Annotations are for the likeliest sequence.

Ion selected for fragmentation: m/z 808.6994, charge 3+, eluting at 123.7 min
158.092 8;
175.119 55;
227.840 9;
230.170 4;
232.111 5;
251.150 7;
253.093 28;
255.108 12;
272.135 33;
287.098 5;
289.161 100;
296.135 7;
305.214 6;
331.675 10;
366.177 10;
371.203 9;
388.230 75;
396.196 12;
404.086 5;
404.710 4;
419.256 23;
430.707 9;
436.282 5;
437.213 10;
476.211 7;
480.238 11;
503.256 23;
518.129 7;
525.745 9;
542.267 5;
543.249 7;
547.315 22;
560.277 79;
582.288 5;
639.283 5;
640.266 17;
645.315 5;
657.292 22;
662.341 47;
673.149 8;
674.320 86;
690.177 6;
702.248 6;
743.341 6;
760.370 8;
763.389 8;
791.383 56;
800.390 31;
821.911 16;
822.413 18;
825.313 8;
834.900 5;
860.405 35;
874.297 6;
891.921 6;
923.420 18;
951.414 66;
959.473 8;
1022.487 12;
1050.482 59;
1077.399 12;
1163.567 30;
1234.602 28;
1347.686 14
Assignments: 175.119 = y1, 289.161 = y2, 388.230 = y3, 503.256 = y4, 560.277 = y5, 674.320 = y6, 825.313 = y7, 1077.399 = y9, 419.256 = b1, 547.315 = b2, 662.341 = b3, 791.383 = b4, 951.414 = b5, 1050.482 = b6, 1163.567 = b7, 1234.602 = b8, 1347.686 = b9, 800.390 = b11(2+), 158.092 = y1-17, 272.135 = y2-17, 371.203 = y3-17, 542.267 = y5-18, 543.249 = y5-17, 657.292 = y6-17, 645.315 = b3-17, 763.389 = a4, 923.420 = a5, 1022.487 = a6, 251.150 = int LH, 253.093 = int HD, 287.098 = int NGD, 366.177 = int LHD, 404.086 = int HDC[Trioxidation], 437.213 = int ALHD, 518.129 = int HDC[Trioxidation]N, 305.214 = whole tag
Best match: [TMTpro]-NQDEC[Carbamidomethyl]VIALHDC[Trioxidation]NGDVNR [90%]
Monoisotopic mass: 2423.0766 Da | Precursor mass error: -0.1 ppm | Share of listed intensity explained: 80% | Bonds covered: 16 of 17

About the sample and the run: Species sampled: Homo sapiens. Recorded for this sample: method: TMTpro 18-plex, Orbitrap HCD MS2. Digestion protease: trypsin. Fragmentation type: HCD.